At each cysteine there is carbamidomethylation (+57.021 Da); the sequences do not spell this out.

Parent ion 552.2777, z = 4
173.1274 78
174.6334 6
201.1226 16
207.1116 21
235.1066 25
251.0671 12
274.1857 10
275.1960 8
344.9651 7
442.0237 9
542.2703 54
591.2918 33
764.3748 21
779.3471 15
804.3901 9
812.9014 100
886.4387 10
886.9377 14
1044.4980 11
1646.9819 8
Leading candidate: TVYAFPGQGIQHKGMGMEVR
Assignment confidence: 90%
PTMs: none | Calculated mass: 2205.0823 Da | Error: -0.3 ppm | Explained intensity: 89% | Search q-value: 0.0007 | Measured neutral mass: 2205.082 Da
Fragment annotation: 812.9014 is y15++ | 173.1274 is a2 | 542.2703 is y15+++ | 591.2918 is y5 | 235.1066 is int YA | 207.1116 is int YA-CO | 764.3748 is y14++ | 201.1226 is b2 | 779.3471 is y7 | 886.9377 is y16++ 13C | 1044.4980 is y9 | 274.1857 is y2 | 886.4387 is y16++ | 804.3901 is y15-NH3++

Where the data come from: The material is from Mycolicibacterium smegmatis. Proteolysis: trypsin. Spectra from Orbitrap Fusion Lumos, fragmentation method HCD.